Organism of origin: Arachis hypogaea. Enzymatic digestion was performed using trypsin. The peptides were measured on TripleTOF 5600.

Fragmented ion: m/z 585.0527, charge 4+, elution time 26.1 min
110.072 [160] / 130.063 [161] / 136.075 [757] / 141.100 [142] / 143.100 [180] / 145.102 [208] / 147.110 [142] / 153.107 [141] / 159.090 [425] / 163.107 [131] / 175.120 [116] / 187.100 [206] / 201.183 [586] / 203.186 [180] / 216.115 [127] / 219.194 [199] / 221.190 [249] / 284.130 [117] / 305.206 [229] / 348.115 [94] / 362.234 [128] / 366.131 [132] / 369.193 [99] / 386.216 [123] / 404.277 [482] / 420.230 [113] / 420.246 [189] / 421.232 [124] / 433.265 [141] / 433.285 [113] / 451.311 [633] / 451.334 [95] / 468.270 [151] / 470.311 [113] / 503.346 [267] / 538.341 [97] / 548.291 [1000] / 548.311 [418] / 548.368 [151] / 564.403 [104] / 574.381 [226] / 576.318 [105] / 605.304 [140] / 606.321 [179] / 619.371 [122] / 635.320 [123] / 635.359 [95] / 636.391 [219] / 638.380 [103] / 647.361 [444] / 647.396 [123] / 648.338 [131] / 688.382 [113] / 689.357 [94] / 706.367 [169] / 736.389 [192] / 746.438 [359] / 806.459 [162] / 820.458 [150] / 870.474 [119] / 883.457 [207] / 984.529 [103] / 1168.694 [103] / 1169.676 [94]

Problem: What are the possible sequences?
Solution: [+304.2054]-GADVVYSDVWASM[+15.9949]GQK[+304.2054] - firm

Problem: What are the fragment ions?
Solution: imm(Y) = 136.08, imm(W) = 159.09, b1 = 362.23, b2 = 433.27, y1 = 451.31, b3 = 548.29, y8-NH3++ = 605.30, y3-NH3 = 619.37, y3 = 636.39, b4 = 647.36, b5 = 746.44, y5-CH4SO = 806.46, y5 = 870.47